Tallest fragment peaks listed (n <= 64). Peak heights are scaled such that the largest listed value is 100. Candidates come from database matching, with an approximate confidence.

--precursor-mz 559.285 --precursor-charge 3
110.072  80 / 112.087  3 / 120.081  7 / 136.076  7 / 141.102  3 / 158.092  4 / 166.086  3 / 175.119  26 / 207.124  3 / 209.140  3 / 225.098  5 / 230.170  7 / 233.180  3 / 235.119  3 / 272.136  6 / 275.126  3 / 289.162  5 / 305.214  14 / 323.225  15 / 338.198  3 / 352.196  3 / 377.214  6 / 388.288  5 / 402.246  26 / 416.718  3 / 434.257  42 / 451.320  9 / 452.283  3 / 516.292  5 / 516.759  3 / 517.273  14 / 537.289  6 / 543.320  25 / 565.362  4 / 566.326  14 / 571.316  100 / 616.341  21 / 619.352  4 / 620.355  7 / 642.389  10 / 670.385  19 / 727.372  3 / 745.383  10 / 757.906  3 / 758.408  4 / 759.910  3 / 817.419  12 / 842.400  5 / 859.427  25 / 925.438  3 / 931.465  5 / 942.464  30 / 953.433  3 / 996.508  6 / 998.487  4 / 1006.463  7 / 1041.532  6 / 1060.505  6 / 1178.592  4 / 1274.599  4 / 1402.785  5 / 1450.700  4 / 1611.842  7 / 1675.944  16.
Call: [TMTpro]-EHVM[Oxidation]NEVDINR
Estimated confidence: 0.99
Mods: a TMTpro tag on the N-terminus and oxidation on M4
Molecular formula: C63[13C]7H115N19[15N]2O24S
Calculated mass: 1674.8320 Da
Explained intensity: 73%
Source protein: Nucleobindin-2 (NUCB2, A0A9F2WF88)
Protein positions: 307-317
Species: Python bivittatus
Order not shown by the fragments: none
Peak identities: 110.07 [immonium H] | 112.09 [immonium R-NH3] | 158.09 [y1-NH3] | 175.12 [y1] | 272.14 [y2-NH3] | 289.16 [y2] | 305.21 [tag ion] | 402.25 [y3] | 434.26 [b1] | 517.27 [y4] | 543.32 [a2] | 571.32 [b2] | 616.34 [y5] | 642.39 [a3] | 670.39 [b3] | 727.37 [y6-H2O] | 745.38 [y6] | 817.42 [b4] | 842.40 [y7-NH3] | 859.43 [y7] | 931.47 [b5] | 942.46 [y8-CH4SO] | 996.51 [b6-CH4SO] | 1006.46 [y8] | 1041.53 [y9-CH4SO] | 1060.51 [b6] | 1178.59 [y10-CH4SO] | 1274.60 [b8]

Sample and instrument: The sample analysed here came from Python bivittatus. The sample: material: heart ventricle tissue; mixed: pooled feeding timepoints (TMT multiplex). Digested with trypsin. Mass spectrometer: Q Exactive HF-X. Charge deconvolution was applied to those fragments whose charge was readable.